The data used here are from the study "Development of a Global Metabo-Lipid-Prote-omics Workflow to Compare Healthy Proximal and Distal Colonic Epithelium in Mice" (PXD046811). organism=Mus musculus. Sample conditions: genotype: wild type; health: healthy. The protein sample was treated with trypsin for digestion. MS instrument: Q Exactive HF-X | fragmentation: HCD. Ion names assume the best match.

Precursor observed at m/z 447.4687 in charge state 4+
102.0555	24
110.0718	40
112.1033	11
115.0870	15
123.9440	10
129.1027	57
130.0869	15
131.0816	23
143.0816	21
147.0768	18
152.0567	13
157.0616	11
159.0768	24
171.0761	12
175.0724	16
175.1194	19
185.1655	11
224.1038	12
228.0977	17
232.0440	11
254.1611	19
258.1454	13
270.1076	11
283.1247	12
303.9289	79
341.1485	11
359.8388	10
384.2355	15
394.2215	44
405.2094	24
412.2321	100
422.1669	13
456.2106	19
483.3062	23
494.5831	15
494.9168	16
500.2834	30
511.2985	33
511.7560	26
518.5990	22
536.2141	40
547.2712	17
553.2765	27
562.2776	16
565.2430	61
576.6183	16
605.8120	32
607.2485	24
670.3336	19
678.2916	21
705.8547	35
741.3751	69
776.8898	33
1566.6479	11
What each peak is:
mz,ion
175.1194,y1
405.2094,y3
565.2430,y4
283.1247,y4^2
511.7560,b9^2
562.2776,b10^2
553.2765,b10-18^2
185.1655,a2
102.0555,Imm-E
110.0718,Imm-H
Putative IDs:
#1 IVHRNDGTETVC[+57.0215]TER, 90%
Chemical formula: C71H119N25O27S
Monoisotopic mass: 1785.8428 Da
Matched intensity: 19%
Bonds covered: 5 of 14
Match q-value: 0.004
Source protein: General transcription factor 3C polypeptide 5 (Gtf3c5, Q8R2T8)
Position in protein: 421-435
Residues the ladder does not order: I1-E9, T13-E14